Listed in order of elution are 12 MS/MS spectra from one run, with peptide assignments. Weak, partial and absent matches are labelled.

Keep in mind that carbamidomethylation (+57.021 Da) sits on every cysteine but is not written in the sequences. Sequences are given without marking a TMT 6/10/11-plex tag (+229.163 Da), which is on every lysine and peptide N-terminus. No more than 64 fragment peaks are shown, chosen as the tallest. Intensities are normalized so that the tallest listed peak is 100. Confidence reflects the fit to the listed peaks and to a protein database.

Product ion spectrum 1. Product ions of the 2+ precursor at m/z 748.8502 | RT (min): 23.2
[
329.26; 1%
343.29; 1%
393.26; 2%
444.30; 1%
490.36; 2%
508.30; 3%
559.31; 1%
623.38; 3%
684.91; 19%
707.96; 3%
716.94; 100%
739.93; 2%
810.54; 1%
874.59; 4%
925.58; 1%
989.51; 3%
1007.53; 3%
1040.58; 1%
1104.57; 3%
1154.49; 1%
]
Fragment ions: y3 +M[Oxidation]AR at 393.26, y4 +D at 508.30, y5 +D at 623.38, y9 at 1007.53, b1 +L at 343.29, b2 +M[Oxidation] at 490.36, b6 at 874.59, b8 +DD at 1104.57, prec-H2O++ at 739.93
Possible identities: {"LM[Oxidation]PTADDDM[Oxidation]AR": "probable"}
Modifications: oxidation on M2 and oxidation on M9

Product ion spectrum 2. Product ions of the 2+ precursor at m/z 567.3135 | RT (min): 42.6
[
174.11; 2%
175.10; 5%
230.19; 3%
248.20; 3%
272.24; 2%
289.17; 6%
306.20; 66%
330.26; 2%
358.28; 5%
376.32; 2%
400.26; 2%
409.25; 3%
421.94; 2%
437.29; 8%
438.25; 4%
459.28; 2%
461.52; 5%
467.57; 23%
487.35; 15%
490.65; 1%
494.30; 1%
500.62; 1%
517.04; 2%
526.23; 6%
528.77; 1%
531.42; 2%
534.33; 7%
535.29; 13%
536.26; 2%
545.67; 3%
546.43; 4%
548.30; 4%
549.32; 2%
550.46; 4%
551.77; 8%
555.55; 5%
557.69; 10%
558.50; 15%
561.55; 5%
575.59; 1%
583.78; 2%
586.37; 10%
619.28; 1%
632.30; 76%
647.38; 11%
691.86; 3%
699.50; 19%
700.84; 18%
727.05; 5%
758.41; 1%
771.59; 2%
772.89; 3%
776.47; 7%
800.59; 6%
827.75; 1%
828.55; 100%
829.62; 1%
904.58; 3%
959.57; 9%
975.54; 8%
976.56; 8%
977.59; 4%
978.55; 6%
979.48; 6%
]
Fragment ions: y1 +R at 175.10, y2 +M at 306.20, y4 +LE at 548.30, y5 +V at 647.38, y6 +E at 776.47, b1 +Q at 358.28, b2 +E at 487.35, b3 +V at 586.37, b4 +L at 699.50, b5 +E at 828.55, b6 +M at 959.57, y2-NH3 at 289.17, y4-NH3 at 531.42, y6-H2O at 758.41, a1 at 330.26, a2 at 459.28, b5 isotope at 829.62
Possible identities: {"QEVLEMR": "confident"}
Modifications: only the fixed ones

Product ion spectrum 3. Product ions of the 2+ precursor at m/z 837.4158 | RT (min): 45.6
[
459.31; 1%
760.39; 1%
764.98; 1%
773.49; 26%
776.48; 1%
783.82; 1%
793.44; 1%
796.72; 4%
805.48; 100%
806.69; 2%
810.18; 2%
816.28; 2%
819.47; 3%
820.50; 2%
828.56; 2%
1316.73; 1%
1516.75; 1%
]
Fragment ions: b2 +QT at 459.31, b4 +WM at 776.48
Possible identities: {"QTWMNNM[Oxidation]M[Oxidation]K": "likely", "QTWM[Oxidation]NNM[Oxidation]MK": "unlikely", "QTWM[Oxidation]NNMM[Oxidation]K": "unlikely"}

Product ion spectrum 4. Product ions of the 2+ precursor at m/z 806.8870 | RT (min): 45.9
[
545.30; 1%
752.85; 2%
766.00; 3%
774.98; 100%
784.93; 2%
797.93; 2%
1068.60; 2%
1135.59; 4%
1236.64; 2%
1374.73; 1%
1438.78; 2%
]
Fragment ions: y5 at 545.30, y10 at 1135.59, y11 +T at 1236.64, b7 at 1068.60, b11 at 1438.78, prec-H2O++ at 797.93
Possible identities: {"M[Oxidation]TPYGCLPTGDR": "probable"}
Modifications: oxidation on M1

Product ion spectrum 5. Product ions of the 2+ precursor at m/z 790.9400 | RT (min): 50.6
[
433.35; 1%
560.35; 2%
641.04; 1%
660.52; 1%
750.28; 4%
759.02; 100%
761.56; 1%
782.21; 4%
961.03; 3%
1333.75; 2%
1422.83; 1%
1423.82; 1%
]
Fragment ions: y2 +GK at 433.35, y4 +NL at 660.52, b3 +SNE at 560.35, prec-H2O++ at 782.21
Possible identities: {"SNEM[Oxidation]ITNLGK": "probable"}
Modifications: oxidation on M4

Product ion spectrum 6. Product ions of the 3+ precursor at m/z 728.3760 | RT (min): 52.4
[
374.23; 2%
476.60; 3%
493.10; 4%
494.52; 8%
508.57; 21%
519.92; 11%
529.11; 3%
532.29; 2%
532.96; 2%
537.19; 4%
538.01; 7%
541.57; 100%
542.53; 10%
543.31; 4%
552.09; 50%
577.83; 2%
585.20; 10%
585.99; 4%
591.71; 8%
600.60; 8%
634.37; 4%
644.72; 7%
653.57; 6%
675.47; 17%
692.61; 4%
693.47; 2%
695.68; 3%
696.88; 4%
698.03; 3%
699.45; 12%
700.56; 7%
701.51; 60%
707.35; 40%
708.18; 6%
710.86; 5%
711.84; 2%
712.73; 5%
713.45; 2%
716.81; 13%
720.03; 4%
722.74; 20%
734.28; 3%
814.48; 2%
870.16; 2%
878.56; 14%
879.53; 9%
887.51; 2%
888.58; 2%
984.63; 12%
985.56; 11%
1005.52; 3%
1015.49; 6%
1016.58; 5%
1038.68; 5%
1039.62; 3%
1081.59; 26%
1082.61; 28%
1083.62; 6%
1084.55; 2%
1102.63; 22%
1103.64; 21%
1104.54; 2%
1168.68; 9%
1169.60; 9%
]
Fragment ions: y7 at 699.45, y9 +ST at 887.51, y10 +P at 984.63, y11 +P at 1081.59, y11++ at 541.57, y12 +S at 1168.68, y12++ at 585.20, y13++ +H at 653.57, b4 at 634.37, b6 +PF at 878.56, b7++ +H at 508.57, b8 +S at 1102.63, b8++ at 552.09, b9++ +P at 600.60, b11++ +PS at 692.61, prec-H2O+++ at 722.74, y7 isotope at 700.56, b6 isotope at 879.53
Possible identities: {"AM[Oxidation]VSPFHSPPSTPSSPGVR": "probable"}
Modifications: oxidation on M2

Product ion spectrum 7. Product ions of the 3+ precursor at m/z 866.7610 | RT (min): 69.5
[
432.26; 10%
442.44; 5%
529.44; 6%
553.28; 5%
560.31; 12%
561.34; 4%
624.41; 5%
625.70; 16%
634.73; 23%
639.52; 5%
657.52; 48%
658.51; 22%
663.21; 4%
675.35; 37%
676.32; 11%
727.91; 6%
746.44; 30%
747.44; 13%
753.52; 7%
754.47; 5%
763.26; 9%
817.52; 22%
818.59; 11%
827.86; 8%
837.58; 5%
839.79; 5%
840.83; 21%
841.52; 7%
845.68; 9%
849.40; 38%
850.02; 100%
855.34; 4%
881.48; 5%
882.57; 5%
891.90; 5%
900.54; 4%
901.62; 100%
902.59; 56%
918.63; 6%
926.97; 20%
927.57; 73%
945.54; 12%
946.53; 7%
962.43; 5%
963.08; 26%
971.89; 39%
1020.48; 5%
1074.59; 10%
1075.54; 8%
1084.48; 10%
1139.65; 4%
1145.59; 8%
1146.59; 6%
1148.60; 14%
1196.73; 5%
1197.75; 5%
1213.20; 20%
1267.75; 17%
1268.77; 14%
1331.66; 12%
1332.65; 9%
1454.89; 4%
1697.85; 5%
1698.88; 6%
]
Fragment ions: y3 +QER at 432.26, y4 +Q at 560.31, y5 +D at 675.35, y6 +A at 746.44, y7 +A at 817.52, y8 +Q at 945.54, y9 +E at 1074.59, y10 +A at 1145.59, y12 +GE at 1331.66, y16 at 1697.85, y16++ at 849.40, y18++ +PM[Oxidation] at 971.89, b2 +VL at 442.44, b3 +S at 529.44, b4 +Q at 657.52, b6 +PM[Oxidation] at 901.62, b9 +PPT at 1196.73, b10 +A at 1267.75, b10++ at 634.73, b11++ +G at 663.21, b13++ +EA at 763.26, b14++ +E at 827.86, b16++ +QA at 926.97, b19++ +ADQ at 1084.48, b4-H2O at 639.52, y4 isotope at 561.34, b4 isotope at 658.51, y5 isotope at 676.32, y6 isotope at 747.44, y7 isotope at 818.59, b6 isotope at 902.59, y8 isotope at 946.53, y9 isotope at 1075.54, y10 isotope at 1146.59, b9 isotope at 1197.75, b10 isotope at 1268.77, y12 isotope at 1332.65
Possible identities: {"VLSQPM[Oxidation]PPTAGEAEQAADQQER": "confident"}
Modifications: oxidation on M6

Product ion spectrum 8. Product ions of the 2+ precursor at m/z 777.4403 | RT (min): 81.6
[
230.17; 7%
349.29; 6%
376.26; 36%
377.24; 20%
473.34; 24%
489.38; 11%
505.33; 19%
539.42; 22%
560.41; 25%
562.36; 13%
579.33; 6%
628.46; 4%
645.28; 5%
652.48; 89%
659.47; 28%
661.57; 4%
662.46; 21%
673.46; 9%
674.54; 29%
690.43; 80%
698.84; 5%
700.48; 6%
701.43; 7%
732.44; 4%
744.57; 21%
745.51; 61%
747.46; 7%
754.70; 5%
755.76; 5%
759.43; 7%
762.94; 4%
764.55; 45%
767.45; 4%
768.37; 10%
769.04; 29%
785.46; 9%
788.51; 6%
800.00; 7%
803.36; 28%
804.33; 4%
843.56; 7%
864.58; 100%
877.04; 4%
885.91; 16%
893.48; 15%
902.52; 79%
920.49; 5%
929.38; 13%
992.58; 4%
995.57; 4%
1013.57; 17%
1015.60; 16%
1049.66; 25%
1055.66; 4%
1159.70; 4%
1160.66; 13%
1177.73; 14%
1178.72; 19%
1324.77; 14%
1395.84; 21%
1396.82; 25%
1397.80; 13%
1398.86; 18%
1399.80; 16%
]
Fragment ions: y1 +K at 376.26, y2 +Y at 539.42, y3 +I at 652.48, y4 +D at 767.45, y5 +P at 864.58, y6 +Q at 992.58, y7 +G at 1049.66, y8 +Q at 1177.73, b2 +FQ at 505.33, b3 +G at 562.36, b4 +Q at 690.43, b6 +PD at 902.52, b7 +I at 1015.60, b8 +Y at 1178.72, y8-H2O at 1159.70, b4-NH3 at 673.46, a1 at 349.29, a4 at 662.46, a5 at 759.43, b8-H2O or y8-NH3 at 1160.66, prec-H2O++ at 768.37
Possible identities: {"FQGQPDIYK": "confident"}
Modifications: only the fixed ones

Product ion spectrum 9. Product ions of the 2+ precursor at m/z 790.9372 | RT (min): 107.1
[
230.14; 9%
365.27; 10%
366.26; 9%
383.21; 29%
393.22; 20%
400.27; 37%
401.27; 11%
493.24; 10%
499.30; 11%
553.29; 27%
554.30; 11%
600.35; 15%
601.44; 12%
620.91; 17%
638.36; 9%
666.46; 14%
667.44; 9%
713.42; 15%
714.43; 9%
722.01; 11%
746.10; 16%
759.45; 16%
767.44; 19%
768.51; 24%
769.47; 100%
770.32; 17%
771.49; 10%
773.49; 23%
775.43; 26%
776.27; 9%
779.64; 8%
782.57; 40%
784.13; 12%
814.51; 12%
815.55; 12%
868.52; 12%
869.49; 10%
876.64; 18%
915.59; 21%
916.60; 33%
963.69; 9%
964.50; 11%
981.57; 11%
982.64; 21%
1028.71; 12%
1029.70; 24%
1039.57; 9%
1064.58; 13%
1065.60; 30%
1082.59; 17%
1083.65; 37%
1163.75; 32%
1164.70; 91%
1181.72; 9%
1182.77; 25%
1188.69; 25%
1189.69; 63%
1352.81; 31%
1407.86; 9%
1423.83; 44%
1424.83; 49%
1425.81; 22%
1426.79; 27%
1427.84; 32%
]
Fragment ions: y3 +PQR at 400.27, y4 +V at 499.30, y5 +T at 600.35, y6 +L at 713.42, y7 +T at 814.51, y8 +T at 915.59, y9 +L at 1028.71, y10 +C at 1188.69, b1 +Y at 393.22, b2 +C at 553.29, b3 +L at 666.46, b4 +T at 767.44, b5 +T at 868.52, b6 +L at 981.57, b7 +T at 1082.59, b8 +V at 1181.72, y3-NH3 at 383.21, b6-H2O at 963.69, b7-H2O at 1064.58, b8-H2O at 1163.75, a1 at 365.27, a3 at 638.36, y3 isotope at 401.27, b2 isotope at 554.30, y6 isotope at 714.43
Possible identities: {"YCLTTLTVPQR": "confident"}
Modifications: only the fixed ones

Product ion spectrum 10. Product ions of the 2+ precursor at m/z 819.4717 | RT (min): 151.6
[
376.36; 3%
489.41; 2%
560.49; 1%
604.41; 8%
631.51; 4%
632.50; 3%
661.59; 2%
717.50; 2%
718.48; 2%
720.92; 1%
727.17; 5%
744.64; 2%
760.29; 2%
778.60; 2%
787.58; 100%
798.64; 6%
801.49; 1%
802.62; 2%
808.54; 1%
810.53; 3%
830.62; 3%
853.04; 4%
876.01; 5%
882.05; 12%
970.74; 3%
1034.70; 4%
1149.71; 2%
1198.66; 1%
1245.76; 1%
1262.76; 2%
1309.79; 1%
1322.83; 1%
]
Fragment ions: y1 +K at 376.36, y3 +AI at 560.49, y4 +T at 661.59, y7 +LIM[Oxidation] at 1034.70, b3 +VCD at 604.41, b4 +L at 717.50, b5 +I at 830.62, b8 +M[Oxidation]TA at 1149.71, b9 +I at 1262.76, prec-H2O++ at 810.53
Possible identities: {"VCDLIM[Oxidation]TAIK": "probable"}
Modifications: oxidation on M6

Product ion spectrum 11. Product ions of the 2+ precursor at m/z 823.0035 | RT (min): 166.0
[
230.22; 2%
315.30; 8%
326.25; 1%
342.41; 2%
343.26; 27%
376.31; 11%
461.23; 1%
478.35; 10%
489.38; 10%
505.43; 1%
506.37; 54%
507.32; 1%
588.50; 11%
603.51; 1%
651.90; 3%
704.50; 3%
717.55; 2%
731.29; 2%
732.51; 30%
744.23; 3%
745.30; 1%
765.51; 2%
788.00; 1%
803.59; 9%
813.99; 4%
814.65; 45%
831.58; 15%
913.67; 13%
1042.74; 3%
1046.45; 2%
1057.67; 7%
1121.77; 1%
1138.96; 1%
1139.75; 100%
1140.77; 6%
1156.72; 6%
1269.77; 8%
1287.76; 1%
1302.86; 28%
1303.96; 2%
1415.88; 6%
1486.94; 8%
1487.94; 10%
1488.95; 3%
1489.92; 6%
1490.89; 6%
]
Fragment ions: y1 +K at 376.31, y2 +L at 489.38, y3 +V at 588.50, y4 +E at 717.55, y6 +VP at 913.67, y7 +E at 1042.74, y8 +P at 1139.75, y9 +Y at 1302.86, y9++ at 651.90, b1 +L at 343.26, b2 +Y at 506.37, b3 +P at 603.51, b4 +E at 732.51, b5 +V at 831.58, b7 +PE at 1057.67, b8 +V at 1156.72, b9 +L at 1269.77, y8-H2O at 1121.77, a1 at 315.30, a2 at 478.35, a4 at 704.50, a5 at 803.59, prec-H2O++ at 813.99, b2 isotope at 507.32, y8 isotope at 1140.77, y9 isotope at 1303.96
Possible identities: {"LYPEVPEVLK": "confident"}
Modifications: only the fixed ones

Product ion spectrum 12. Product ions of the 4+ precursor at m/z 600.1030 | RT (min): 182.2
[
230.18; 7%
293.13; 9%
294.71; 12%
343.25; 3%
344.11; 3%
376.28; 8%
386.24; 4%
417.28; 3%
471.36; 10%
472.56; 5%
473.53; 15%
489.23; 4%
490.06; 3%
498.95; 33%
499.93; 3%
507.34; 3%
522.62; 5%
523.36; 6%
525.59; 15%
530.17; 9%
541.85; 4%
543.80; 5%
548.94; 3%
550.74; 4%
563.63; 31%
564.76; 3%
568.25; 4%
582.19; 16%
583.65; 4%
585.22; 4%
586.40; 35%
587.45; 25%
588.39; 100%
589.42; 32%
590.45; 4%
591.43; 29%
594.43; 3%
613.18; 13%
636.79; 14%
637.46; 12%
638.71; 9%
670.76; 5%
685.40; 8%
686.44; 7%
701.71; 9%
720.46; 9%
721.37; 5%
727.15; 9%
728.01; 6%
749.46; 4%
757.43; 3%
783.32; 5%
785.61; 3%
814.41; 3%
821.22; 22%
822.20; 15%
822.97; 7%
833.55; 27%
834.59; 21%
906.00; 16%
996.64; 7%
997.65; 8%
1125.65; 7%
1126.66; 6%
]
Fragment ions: y1 +K at 376.28, y3 +PD at 588.39, y3++ at 294.71, y4++ +K at 473.53, y5++ +I at 530.17, y7++ +VD at 636.79, y8++ +E at 701.71, b1 +I at 343.25, b4 +DVY at 720.46, b5 +L at 833.55, b6 +Y at 996.64, b6++ at 498.95, b7 +E at 1125.65, b7++ at 563.63, b8++ +V at 613.18, b10++ +DI at 727.15, b11++ +K at 906.00, y3 isotope at 589.42, b4 isotope at 721.37
Possible identities: {"IDVYLYEVDIKPDK": "confident"}
Modifications: only the fixed ones

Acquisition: Biological source: Homo sapiens. Recorded for this sample: run type: fraction series; strain: Jurkat; material: cells; health: T-cell acute lymphoblastic leukemia cell line; time: 4 hours; tmt channels: vehicle (DMSO) x3, ALV1 1 µM, ALV2 1 µM; fraction: 15. The sample was digested using trypsin. MS2 spectra: CID, acquired on Orbitrap Fusion Lumos. Expect fragment mass errors of up to 0.5 m/z.